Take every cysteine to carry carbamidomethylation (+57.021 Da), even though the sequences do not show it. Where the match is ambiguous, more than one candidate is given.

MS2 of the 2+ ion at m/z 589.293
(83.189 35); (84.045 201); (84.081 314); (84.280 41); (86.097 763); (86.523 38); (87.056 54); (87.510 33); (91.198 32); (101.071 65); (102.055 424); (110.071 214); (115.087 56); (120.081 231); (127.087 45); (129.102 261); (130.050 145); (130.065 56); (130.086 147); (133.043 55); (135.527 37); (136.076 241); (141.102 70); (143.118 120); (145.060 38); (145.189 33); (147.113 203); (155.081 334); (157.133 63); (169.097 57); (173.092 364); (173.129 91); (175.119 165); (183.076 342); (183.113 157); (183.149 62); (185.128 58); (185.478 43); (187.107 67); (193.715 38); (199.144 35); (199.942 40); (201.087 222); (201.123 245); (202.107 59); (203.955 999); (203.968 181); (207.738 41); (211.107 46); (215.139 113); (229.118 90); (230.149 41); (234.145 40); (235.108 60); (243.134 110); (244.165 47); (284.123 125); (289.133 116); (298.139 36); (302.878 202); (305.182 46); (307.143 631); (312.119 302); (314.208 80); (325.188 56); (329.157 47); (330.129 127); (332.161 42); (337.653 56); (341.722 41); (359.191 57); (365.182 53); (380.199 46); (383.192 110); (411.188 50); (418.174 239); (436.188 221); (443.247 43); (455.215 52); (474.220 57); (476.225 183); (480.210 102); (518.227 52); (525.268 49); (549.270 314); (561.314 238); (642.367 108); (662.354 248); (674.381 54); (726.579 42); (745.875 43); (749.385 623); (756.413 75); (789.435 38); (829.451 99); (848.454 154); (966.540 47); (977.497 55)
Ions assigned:
- 147.113: y1 +K
- 307.143: y2 +C
- 436.188: y3 +E
- 549.270: y4 +L
- 662.354: y5 +L
- 749.385: y6 +S
- 848.454: y7 +V
- 977.497: y8 +E
- 201.087: b2 +EA
- 330.129: b3 +E
- 129.102: y1-H2O
- 130.086: y1-NH3
- 289.133: y2-H2O
- 418.174: y3-H2O
- 183.076: b2-H2O
- 312.119: b3-H2O
- 411.188: b4-H2O
- 102.055: a1
- 173.092: a2
- 169.097: int(VS-H2O)
- 173.129: int(SL-CO)
- 183.113: int(SL-H2O)
- 187.107: int(VS)
- 201.123: int(SL)
- 211.107: int(EV-H2O)
- 215.139: int(LE-CO)
- 229.118: int(EV)
- 243.134: int(LE)
- 314.208: int(SLL)
- 443.247: int(SLLE)
- 84.045: immonium E-H2O
- 84.081: immonium K-NH3
- 86.097: immonium L/I
- 133.043: immonium C(cam)
Possible peptides:
  EAEVSLLECK (prob. 99%)
Mods: only the fixed ones
Chemical formula: C49H84N12O19S
Calculated monoisotopic mass: 1176.5696 Da
Cleavages seen: 8 of 9
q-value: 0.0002
Protein match: E3 ubiquitin-protein ligase NHLRC1 (Nhlrc1, Q8BR37)
Protein positions: 20-29
Protein's organism: Mus musculus

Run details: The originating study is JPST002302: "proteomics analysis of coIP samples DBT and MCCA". Source species: Mus musculus. Experimental condition: genotype: wild type; treatment: IgG control pull-down. Protease: trypsin. Note that the data were acquired on Q Exactive with HCD fragmentation.